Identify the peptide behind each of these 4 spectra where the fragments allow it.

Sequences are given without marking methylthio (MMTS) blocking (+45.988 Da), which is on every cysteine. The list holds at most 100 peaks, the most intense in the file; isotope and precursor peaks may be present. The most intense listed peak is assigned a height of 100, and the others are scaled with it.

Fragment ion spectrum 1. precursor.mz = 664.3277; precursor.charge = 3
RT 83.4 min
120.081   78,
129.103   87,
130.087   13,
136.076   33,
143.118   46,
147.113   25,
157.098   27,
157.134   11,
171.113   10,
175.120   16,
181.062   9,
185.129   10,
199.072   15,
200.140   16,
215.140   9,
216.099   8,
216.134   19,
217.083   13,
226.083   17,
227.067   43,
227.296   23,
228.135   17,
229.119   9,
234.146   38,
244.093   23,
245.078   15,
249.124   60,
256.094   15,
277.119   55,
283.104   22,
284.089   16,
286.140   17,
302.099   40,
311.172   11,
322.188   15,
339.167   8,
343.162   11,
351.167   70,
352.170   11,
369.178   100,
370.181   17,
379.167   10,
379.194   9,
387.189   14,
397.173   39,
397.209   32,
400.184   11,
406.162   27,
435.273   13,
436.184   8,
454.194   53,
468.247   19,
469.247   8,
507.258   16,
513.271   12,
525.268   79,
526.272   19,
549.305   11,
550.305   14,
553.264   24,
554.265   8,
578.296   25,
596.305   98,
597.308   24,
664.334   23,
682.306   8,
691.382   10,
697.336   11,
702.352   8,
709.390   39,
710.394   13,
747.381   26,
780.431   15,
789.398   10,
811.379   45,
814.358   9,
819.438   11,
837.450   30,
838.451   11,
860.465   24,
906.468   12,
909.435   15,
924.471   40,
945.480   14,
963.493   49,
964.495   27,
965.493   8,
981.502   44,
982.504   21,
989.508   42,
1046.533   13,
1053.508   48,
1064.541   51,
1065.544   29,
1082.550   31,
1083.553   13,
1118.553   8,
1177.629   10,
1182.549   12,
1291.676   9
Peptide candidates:
- EDGIGVENLT(-18.01)GSGAIAGAYSK: 50%
- EDGIGVENLTGS(-18.01)GAIAGAYSK: 40%
These differ only in where the modification sits.
Peak annotations, assuming the first: 147.113 -> y1 | 234.146 -> y2 | 397.209 -> y3 | 468.247 -> y4 | 525.268 -> y5 | 596.305 -> y6 | 709.390 -> y7 | 780.431 -> y8 | 837.450 -> y9 | 981.502 -> y11 | 1064.541 -> y12 | 1177.629 -> y13 | 1291.676 -> y14 | 245.078 -> b2 | 302.099 -> b3 | 814.358 -> b8 | 129.103 -> y1-H2O | 130.087 -> y1-NH3 | 216.134 -> y2-H2O | 507.258 -> y5-H2O | 578.296 -> y6-H2O | 691.382 -> y7-H2O | 819.438 -> y9-H2O | 906.468 -> y10-H2O | 963.493 -> y11-H2O | 1046.533 -> y12-H2O | 702.352 -> y15-NH3^2 | 227.067 -> b2-H2O | 284.089 -> b3-H2O | 397.173 -> b4-H2O | 454.194 -> b5-H2O | 553.264 -> b6-H2O | 682.306 -> b7-H2O | 909.435 -> b9-H2O | 217.083 -> a2 | 664.334 -> prec^3 | 143.118 -> GI-CO internal | 157.098 -> GV internal | 157.134 -> AI-CO internal | 171.113 -> GI internal | 185.129 -> AI internal | 200.140 -> NL-CO internal | 216.099 -> SGA internal | 226.083 -> EN-H2O internal | 228.135 -> NL internal | 229.119 -> VE internal | 244.093 -> EN internal | 286.140 -> DGI internal | 311.172 -> NLT(-18.01) internal | 343.162 -> VEN internal | 400.184 -> GVEN internal | 136.076 -> imm. Y | 469.247 -> y4 13C | 526.272 -> y5 13C | 554.265 -> b6-H2O 13C | 597.308 -> y6 13C | 710.394 -> y7 13C | 838.451 -> y9 13C | 964.495 -> y11-H2O 13C | 965.493 -> y11-H2O 13C2 | 982.504 -> y11 13C | 1065.544 -> y12 13C

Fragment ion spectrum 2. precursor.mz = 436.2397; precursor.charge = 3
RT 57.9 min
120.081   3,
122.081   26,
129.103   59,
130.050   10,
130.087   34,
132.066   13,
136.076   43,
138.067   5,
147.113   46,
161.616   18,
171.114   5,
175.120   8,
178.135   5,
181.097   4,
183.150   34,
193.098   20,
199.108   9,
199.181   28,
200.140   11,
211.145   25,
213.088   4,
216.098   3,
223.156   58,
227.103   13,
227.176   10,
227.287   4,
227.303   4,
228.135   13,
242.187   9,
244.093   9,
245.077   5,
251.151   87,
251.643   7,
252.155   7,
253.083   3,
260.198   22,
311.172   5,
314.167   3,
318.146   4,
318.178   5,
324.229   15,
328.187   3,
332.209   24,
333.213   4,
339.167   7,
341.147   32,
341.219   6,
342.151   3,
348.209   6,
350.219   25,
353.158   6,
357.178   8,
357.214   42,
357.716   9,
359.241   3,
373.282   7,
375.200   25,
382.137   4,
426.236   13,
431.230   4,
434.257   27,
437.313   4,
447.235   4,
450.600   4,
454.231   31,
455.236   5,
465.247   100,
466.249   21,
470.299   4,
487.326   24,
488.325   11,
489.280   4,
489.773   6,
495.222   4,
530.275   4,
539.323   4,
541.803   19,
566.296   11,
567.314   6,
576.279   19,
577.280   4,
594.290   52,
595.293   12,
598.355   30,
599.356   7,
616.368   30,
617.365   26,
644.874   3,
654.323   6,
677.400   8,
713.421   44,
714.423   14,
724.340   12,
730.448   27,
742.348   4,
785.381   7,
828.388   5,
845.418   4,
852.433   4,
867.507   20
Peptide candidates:
- HLVDEPQ(+0.98)NLIK: 99%
Peak annotations: 147.113 -> y1 | 260.198 -> y2 | 373.282 -> y3 | 487.326 -> y4 | 616.368 -> y5 | 713.421 -> y6 | 357.214 -> y6^2 | 251.151 -> b2 | 350.219 -> b3 | 465.247 -> b4 | 594.290 -> b5 | 129.103 -> y1-H2O | 130.087 -> y1-NH3 | 242.187 -> y2-H2O | 470.299 -> y4-NH3 | 332.209 -> b3-H2O | 447.235 -> b4-H2O | 576.279 -> b5-H2O | 223.156 -> a2 | 566.296 -> a5 | 199.108 -> EP-CO internal | 199.181 -> LI-CO internal | 200.140 -> NL-CO internal | 216.098 -> Q(+0.98)N-CO internal | 227.103 -> EP internal | 227.176 -> LI internal | 228.135 -> NL internal | 244.093 -> Q(+0.98)N internal | 245.077 -> DE internal | 328.187 -> LVD internal | 341.147 -> PQ(+0.98)N internal | 341.219 -> NLI internal | 357.178 -> Q(+0.98)NL internal | 454.231 -> PQ(+0.98)NL internal | 567.314 -> PQ(+0.98)NLI internal | 252.155 -> b2 13C | 333.213 -> b3-H2O 13C | 342.151 -> PQ(+0.98)N internal 13C | 357.716 -> y6^2 13C | 455.236 -> PQ(+0.98)NL internal 13C | 466.249 -> b4 13C | 488.325 -> y4 13C | 577.280 -> b5-H2O 13C | 595.293 -> b5 13C | 714.423 -> y6 13C

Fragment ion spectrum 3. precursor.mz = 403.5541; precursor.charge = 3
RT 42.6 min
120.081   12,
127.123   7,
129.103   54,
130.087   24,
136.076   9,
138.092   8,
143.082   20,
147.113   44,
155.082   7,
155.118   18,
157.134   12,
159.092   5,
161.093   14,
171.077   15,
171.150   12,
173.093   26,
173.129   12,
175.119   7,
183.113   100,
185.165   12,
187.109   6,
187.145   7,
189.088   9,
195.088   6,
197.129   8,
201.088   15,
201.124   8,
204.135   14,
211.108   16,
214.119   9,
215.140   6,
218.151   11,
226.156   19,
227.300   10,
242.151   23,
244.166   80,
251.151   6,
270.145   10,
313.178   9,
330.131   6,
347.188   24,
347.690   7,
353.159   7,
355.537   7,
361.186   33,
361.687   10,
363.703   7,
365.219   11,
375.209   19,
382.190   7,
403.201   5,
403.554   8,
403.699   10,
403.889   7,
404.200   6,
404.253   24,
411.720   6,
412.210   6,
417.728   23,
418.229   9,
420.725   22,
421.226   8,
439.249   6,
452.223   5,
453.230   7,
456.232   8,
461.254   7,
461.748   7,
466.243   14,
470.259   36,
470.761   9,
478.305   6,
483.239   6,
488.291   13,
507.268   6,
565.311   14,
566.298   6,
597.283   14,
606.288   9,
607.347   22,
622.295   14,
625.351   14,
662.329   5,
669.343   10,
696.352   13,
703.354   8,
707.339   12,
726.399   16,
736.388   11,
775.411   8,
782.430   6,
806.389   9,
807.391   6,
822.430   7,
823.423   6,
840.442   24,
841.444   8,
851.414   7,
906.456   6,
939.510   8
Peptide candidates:
- ST(-18.01)VVNTHLMPK: 50%
- S(-18.01)TVVNTHLMPK: 35%
These differ only in where the modification sits.
Peak annotations, assuming the first: 147.113 -> y1 | 244.166 -> y2 | 375.209 -> y3 | 488.291 -> y4 | 625.351 -> y5 | 313.178 -> y5^2 | 726.399 -> y6 | 363.703 -> y6^2 | 840.442 -> y7 | 420.725 -> y7^2 | 939.510 -> y8 | 470.259 -> y8^2 | 171.077 -> b2 | 270.145 -> b3 | 361.186 -> b7^2 | 417.728 -> b8^2 | 129.103 -> y1-H2O | 130.087 -> y1-NH3 | 226.156 -> y2-H2O | 822.430 -> y7-H2O | 823.423 -> y7-NH3 | 411.720 -> y7-H2O^2 | 412.210 -> y7-NH3^2 | 461.254 -> y8-H2O^2 | 461.748 -> y8-NH3^2 | 566.298 -> b6-H2O | 703.354 -> b7-H2O | 143.082 -> a2 | 242.151 -> a3 | 403.554 -> prec^3 | 353.159 -> NTH internal | 382.190 -> HLM internal | 452.223 -> VNTH internal | 466.243 -> NTHL internal | 483.239 -> THLM internal | 361.687 -> b7^2 13C | 403.889 -> prec^3 13C | 418.229 -> b8^2 13C | 421.226 -> y7^2 13C | 470.761 -> y8^2 13C | 841.444 -> y7 13C

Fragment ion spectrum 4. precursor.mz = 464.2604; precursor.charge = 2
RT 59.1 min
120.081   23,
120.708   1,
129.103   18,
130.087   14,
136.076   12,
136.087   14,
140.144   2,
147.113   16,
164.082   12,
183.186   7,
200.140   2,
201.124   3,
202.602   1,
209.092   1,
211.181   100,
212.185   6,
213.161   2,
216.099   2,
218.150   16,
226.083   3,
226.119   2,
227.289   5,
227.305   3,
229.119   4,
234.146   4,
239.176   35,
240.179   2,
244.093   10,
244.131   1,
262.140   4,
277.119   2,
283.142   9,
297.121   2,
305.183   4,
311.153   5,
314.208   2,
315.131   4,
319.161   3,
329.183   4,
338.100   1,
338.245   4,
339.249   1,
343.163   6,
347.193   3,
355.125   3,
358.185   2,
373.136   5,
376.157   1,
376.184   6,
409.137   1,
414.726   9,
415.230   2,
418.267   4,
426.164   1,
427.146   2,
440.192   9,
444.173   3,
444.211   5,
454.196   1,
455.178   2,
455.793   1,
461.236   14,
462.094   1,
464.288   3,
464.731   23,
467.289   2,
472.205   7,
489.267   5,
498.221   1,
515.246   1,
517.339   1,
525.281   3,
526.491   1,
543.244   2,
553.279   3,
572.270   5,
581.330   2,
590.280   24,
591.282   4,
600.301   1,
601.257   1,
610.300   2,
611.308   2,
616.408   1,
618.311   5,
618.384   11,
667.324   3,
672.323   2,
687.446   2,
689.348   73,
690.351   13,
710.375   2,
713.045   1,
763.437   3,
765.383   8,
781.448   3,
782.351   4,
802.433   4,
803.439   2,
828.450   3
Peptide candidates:
- (+26.02)-VLVENEAK: 80%
Peak annotations: 147.113 -> y1 | 218.150 -> y2 | 347.193 -> y3 | 461.236 -> y4 | 590.280 -> y5 | 689.348 -> y6 | 802.433 -> y7 | 239.176 -> b2 | 338.245 -> b3 | 467.289 -> b4 | 581.330 -> b5 | 710.375 -> b6 | 129.103 -> y1-H2O | 130.087 -> y1-NH3 | 200.140 -> y2-H2O | 201.124 -> y2-NH3 | 329.183 -> y3-H2O | 444.211 -> y4-NH3 | 572.270 -> y5-H2O | 672.323 -> y6-NH3 | 211.181 -> a2 | 213.161 -> LV internal | 216.099 -> EN-CO internal | 226.083 -> EN-H2O internal | 229.119 -> VE internal | 244.093 -> EN internal | 297.121 -> NEA-H2O internal | 315.131 -> NEA internal | 343.163 -> VEN internal | 355.125 -> ENE-H2O internal | 373.136 -> ENE internal | 444.173 -> ENEA internal | 472.205 -> VENE internal | 212.185 -> a2 13C | 240.179 -> b2 13C | 339.249 -> b3 13C | 591.282 -> y5 13C | 690.351 -> y6 13C | 803.439 -> y7 13C

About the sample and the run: This one is from Arabidopsis thaliana. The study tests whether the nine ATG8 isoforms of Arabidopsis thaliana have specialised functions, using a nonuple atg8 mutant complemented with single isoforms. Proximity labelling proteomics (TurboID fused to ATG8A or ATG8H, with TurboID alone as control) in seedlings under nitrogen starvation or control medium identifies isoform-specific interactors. Proteins were digested with trypsin. Run on Orbitrap Exploris 480, fragmented with HCD.